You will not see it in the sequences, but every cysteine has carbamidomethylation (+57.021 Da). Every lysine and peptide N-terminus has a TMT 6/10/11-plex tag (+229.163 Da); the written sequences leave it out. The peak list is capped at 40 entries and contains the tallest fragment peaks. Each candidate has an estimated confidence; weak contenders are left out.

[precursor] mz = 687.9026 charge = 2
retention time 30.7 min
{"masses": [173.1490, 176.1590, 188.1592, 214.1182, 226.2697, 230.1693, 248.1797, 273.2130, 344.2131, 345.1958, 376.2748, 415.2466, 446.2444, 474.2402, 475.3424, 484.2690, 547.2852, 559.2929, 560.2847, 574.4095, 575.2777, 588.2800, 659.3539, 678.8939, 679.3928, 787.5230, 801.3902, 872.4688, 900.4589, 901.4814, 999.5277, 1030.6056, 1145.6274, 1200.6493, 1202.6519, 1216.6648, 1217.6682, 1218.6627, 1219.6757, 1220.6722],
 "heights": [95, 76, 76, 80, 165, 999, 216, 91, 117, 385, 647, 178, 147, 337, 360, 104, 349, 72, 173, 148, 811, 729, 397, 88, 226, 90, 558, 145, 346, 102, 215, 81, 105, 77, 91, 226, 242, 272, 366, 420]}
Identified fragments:
376.2748  y(1)
475.3424  y(2)
574.4095  y(3)
787.5230  y(5)
1030.6056  y(7)
345.1958  b(1)
474.2402  b(2)
588.2800  b(3)
801.3902  b(5)
900.4589  b(6)
999.5277  b(7)
446.2444  a(2)
560.2847  a(3)
872.4688  a(6)
678.8939  prec-H2O++
679.3928  prec-NH3++
214.1182  int. NV
230.1693  whole tag
Peptide matches:
- DENVNVVK	98%
Modifications: only the fixed ones
Error: -1.0 ppm
Share of listed intensity explained: 55%
Bond coverage: 6 of 7
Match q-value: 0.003
Protein: Symplekin (SYMPK, Q92797)
Protein positions: 120-127
Taxon: Homo sapiens
Stretches of unproven order: V4-N5

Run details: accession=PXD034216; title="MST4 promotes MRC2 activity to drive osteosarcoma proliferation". Sample source (organism): Homo sapiens. Sample details: strain: SaOS-2; material: osteosarcoma cells; tmt mix: MST4 overexpression and empty vector control, three replicates each. The protease used was trypsin. Fragment spectra were generated by HCD and measured on Orbitrap Fusion.